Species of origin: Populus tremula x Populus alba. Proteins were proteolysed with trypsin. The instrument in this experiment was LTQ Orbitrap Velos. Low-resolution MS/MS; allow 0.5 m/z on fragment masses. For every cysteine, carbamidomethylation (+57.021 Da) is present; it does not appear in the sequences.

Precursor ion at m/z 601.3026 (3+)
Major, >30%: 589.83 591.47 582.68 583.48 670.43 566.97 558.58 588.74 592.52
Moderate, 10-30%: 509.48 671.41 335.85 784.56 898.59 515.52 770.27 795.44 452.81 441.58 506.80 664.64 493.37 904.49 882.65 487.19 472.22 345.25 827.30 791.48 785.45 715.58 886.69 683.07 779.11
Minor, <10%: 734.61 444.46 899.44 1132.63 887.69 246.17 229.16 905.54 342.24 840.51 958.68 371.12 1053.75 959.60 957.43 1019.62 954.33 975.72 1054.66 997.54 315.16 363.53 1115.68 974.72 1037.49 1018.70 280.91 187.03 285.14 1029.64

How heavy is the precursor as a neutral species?
1800.886 Da, which is the difference m/z − 1.00728 multiplied by 3.

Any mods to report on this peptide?
Nope.

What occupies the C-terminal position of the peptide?
R, arginine.

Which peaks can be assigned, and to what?
y2-NH3 229.16 | y2 246.17 | y6++ 335.85 | y3 345.25 | b8++ 452.81 | b4 472.22 | b10++ 566.97 | y6 670.43 | y6 iso1 671.41 | b6 734.61 | b14++ 779.11 | y7 784.56 | y7 iso1 785.45 | b7 791.48 | y8 898.59 | y8 iso1 899.44 | b8 904.49 | b8 iso1 905.54 | b9 1018.70 | b10 1132.63

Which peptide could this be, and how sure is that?
RSNNFDGLNNPDIVAR, confident

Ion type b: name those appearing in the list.
b4, b6, b7, b8, b9, b10 and b14.